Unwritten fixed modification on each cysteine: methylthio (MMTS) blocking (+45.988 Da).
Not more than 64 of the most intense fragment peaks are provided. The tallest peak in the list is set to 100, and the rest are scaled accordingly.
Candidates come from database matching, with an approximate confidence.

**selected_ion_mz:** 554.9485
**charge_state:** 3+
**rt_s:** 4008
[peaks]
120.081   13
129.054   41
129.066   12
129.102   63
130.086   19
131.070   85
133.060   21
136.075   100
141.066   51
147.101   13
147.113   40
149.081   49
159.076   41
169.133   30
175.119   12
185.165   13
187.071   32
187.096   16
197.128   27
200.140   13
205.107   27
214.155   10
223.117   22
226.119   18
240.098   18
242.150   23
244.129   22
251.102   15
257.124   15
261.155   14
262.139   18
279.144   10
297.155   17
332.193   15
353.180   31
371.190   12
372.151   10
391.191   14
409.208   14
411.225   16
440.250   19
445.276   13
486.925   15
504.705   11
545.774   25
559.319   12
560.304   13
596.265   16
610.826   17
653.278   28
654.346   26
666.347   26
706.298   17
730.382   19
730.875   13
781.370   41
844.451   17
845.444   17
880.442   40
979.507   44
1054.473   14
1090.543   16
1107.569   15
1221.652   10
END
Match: ADQQLQVVKDEFDK, secure, 99%
Modifications: none | Molecular formula: C72H115N19O26 | Precursor mass error: -1.4 ppm | Matched intensity: 39% | Bond coverage: 10 of 13 | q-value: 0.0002 | Observed mass: 1661.824 Da | Cleavage: one end was not made by the enzyme | Order not shown by the fragments: A1-D2, D10-E11
Fragment annotation: 120.081 [imm(F)], 129.102 [y1-H2O], 130.086 [y1-NH3], 147.113 [y1], 159.076 [a2], 187.071 [b2], 205.107 [y3(2+)], 244.129 [y2-H2O], 262.139 [y2], 372.151 [internal-DQQ], 391.191 [y6(2+)], 409.208 [y3], 545.774 [y9-NH3(2+)], 610.826 [y10(2+)], 653.278 [y5], 666.347 [y11-NH3(2+)], 730.382 [y12-NH3(2+)], 781.370 [y6], 880.442 [y7], 979.507 [y8], 1090.543 [y9-NH3], 1107.569 [y9]

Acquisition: Species: Marchantia polymorpha. Protein cleavage by trypsin. How were the spectra acquired? On Orbitrap Exploris 480, using HCD.